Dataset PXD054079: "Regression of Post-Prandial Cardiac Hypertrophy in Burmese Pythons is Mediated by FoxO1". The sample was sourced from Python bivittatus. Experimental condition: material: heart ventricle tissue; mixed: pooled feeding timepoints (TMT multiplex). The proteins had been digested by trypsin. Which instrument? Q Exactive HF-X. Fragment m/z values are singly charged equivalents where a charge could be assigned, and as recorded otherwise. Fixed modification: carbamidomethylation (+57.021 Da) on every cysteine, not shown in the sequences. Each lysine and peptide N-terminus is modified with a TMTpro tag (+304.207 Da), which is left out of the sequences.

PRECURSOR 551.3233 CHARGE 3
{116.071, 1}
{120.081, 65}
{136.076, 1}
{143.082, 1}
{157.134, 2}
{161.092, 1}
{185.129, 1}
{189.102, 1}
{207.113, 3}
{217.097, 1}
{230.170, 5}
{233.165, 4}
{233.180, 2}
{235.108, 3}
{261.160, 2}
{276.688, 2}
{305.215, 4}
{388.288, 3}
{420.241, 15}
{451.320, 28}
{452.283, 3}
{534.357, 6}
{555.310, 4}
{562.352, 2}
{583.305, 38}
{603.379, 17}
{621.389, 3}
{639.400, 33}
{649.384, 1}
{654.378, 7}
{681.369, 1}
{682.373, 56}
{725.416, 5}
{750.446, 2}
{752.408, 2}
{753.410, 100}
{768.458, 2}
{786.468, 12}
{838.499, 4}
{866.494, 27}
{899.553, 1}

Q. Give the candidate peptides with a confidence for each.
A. DYVALFSTK
Match confidence: very strong

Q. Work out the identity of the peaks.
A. y1 at 451.320, y2 2+ at 276.688, y3 at 639.400, y4 at 786.468, y5 at 899.553, b1 at 420.241, b2 at 583.305, b3 at 682.373, b4 at 753.410, b5 at 866.494, y2-H2O at 534.357, y3-H2O at 621.389, y4-H2O at 768.458, a2 at 555.310, a3 at 654.378, a4 at 725.416, a5 at 838.499, int. AL-CO at 157.134, int. AL at 185.129, int. FS-CO at 207.113, int. FS-H2O at 217.097, int. LF-CO at 233.165, int. FS at 235.108, int. LF at 261.160, immonium F at 120.081, immonium Y at 136.076, whole tag at 305.215

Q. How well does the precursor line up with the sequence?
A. Compared with the calculated m/z (551.3232), the error amounts to +0.2 ppm.

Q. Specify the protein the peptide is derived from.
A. LIM domain-binding protein 3 (LDB3, A0A9F5J5J3), residues 295 to 303.